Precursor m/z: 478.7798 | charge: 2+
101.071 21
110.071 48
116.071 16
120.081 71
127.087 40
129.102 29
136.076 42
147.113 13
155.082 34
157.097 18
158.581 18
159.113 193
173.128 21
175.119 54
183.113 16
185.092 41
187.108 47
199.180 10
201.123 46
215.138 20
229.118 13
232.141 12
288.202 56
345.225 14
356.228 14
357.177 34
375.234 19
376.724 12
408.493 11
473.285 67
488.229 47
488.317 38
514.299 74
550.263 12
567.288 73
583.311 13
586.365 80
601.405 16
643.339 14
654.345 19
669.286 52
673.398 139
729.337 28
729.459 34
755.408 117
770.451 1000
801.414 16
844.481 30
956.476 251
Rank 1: SVPSLQIGR (prob. 99%)
Mods: none; Theoretical neutral mass: 955.5451 Da; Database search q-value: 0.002; Source protein: AsmA family protein YicH (yicH, P31433); Residues: 247-255; Species: Escherichia coli; Neutral mass: 955.545 Da
Fragment matches:
ion	m/z
immonium Q	101.071
int PS-CO	157.097
a2	159.113
int SL-CO	173.128
y1	175.119
int SL-H2O	183.113
int PS	185.092
b2	187.108
int SL	201.123
y2	232.141
y3	345.225
y7-H2O 2+	376.724
y4	473.285
y5	586.365
y6	673.398
y7	770.451

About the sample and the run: The sample originates from Escherichia coli. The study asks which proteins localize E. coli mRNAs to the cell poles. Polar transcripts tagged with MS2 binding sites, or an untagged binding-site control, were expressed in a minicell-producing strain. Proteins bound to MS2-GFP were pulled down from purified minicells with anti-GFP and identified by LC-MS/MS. Sample conditions: strain: chi1488 (minicell-producing); material: minicells (cell poles); extract: anti-GFP pull-down of MS2-GFP-bound RNA, on-bead tryptic digest. Digestion was done with trypsin. Instrument for these spectra: Q Exactive Plus. Fragment m/z values are singly charged equivalents where a charge could be assigned, and as recorded otherwise.